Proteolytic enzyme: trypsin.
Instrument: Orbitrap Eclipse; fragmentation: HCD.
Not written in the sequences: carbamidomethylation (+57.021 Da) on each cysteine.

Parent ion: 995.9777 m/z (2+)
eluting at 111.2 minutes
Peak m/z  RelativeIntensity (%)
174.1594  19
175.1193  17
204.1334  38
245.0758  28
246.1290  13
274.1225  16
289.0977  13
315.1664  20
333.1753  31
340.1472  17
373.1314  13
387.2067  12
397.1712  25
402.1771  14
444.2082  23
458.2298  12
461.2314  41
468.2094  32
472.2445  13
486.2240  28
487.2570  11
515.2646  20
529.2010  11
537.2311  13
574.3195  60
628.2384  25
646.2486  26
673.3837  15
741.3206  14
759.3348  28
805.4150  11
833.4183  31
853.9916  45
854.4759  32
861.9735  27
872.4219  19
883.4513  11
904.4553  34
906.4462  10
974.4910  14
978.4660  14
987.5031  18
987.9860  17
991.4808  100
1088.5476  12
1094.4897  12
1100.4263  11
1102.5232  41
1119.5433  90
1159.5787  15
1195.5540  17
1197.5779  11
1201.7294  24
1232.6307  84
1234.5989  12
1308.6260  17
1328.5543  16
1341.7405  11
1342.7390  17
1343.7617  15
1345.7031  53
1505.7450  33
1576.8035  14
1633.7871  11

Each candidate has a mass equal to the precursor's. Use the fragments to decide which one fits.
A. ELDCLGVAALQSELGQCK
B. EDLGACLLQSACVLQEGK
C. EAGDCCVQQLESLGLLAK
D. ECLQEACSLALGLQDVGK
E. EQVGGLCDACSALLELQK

The answer is B, EDLGACLLQSACVLQEGK. Matches (b and y ions) = 1 for A, 19 for B, 1 for C, 1 for D and 0 for E.

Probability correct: 99%
Assigned peaks: y2 (204.1334); b2 (245.0758); internal CL (274.1225); internal GAC (289.0977); y3-H2O (315.1664); y3 (333.1753); b3-H2O (340.1472); internal CLL (387.2067); b4-H2O (397.1712); internal LGAC (402.1771); y4-NH3 (444.2082); y4 (461.2314); b5-H2O (468.2094); b5 (486.2240); internal CLLQ (515.2646); y5 (574.3195); b6-H2O (628.2384); b6 (646.2486); y6 (673.3837); b7-H2O (741.3206); b7 (759.3348); y7 (833.4183); b8 (872.4219); y8 (904.4553); y9 (991.4808); y10-NH3 (1102.5232); y10 (1119.5433); y11 (1232.6307); y12 (1345.7031); y13 (1505.7450); y14 (1576.8035); y15 (1633.7871)